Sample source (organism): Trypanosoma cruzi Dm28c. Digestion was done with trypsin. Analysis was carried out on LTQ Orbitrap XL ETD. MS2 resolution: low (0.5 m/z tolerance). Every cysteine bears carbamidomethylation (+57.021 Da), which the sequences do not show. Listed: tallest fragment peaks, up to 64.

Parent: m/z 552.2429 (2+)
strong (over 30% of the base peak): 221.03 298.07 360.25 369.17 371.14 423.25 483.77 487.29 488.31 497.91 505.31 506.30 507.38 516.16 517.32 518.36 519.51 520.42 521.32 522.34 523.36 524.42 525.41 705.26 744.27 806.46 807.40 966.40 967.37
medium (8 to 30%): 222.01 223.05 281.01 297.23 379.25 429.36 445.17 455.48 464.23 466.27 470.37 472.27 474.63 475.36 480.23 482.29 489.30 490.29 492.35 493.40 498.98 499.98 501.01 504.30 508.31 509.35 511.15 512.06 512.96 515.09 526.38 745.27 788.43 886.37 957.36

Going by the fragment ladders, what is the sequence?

Since the precursor at m/z 552.2429 has charge 2+, its neutral mass is 1102.471 Da.

Here is the y series, read from the C-terminus and starting from water plus a proton (19.018):
y? 360.25: +341.23 = an unresolved gap
y? 475.36: +115.11 = D
y? 705.26: +229.90 = a gap consistent with D + D, or E + T, or M + V
y? 806.46: +101.20 = T
y? 966.40: +159.94 = C(+57.02)
Mass difference, last y ion to MH+: 137.08 = H

b ions, from the N-terminus, starting at a proton (1.007):
b2 298.07: +297.06 = a gap consistent with C(+57.02) + H
b? 744.27: +446.20 = an unresolved gap
b? 886.37: +142.10 = maybe A + A
b? 957.36: +70.99 = A
What remains between the final b ion and the whole peptide (MH+, less water)? 128.11 = K/Q

What the steps support is HCT[229.90]D[142.10]A(K/Q); they leave the rest open.

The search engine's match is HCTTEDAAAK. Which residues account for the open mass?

TE accounts for the 229.90 gap (calc. 230.090).
AA accounts for the 142.10 gap (calc. 142.074).
Its calculated mass is 1102.471 Da, and the precursor gives 1102.471.

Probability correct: 99%
Annotated peaks: 298.07 is b2, 360.25 is y4, 371.14 is a3, 472.27 is a4, 475.36 is y5, 483.77 is y9++, 705.26 is y7, 744.27 is b6, 745.27 is b6 isotope, 806.46 is y8, 807.40 is y8 isotope, 886.37 is b8, 957.36 is b9, 966.40 is y9, 967.37 is y9 isotope